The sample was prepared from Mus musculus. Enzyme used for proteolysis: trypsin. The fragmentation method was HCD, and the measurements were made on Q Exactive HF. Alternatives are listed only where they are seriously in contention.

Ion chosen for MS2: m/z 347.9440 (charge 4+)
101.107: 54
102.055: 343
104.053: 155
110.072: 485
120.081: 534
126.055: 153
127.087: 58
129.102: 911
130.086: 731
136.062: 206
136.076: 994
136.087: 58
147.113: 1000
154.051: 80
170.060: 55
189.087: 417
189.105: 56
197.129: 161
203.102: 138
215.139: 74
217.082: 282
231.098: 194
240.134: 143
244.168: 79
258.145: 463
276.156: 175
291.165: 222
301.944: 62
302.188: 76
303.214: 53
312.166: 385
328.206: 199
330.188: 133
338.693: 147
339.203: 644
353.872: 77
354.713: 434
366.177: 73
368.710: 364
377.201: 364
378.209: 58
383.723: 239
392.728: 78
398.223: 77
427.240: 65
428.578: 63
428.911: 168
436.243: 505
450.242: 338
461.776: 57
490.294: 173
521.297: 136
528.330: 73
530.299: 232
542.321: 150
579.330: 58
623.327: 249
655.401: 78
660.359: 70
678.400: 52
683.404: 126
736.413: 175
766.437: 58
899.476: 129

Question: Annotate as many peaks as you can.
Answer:
  101.11 Imm-K
  102.06 Imm-E
  110.07 Imm-H
  129.10 y1-H2O+
  130.09 y1-NH3+
  136.08 Imm-Y
  147.11 y1+
  189.09 a2+
  189.11 y3++
  197.13 internal LT-H2O
  203.10 internal TE-CO
  215.14 internal LT
  217.08 b2+
  231.10 internal TE
  258.15 y2-H2O+
  276.16 y2+
  312.17 b5++
  353.87 y8+++
  368.71 b6++
  377.20 y3+
  383.72 y6++
  450.24 b7++
  461.78 y7++
  490.29 y4+
  521.30 y8-H2O++
  530.30 y8++
  623.33 b5+
  736.41 b6+
  766.44 y6+
  899.48 b7+

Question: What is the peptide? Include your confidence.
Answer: SELHRLYLTEK
Assignment confidence: very strong, 99%

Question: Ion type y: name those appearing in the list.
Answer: y1, y2, y3, y4, y6, y7 and y8.

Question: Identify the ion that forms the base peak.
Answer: Ion y1+ is the peak at m/z 147.113: the last residue (K), charge 1+.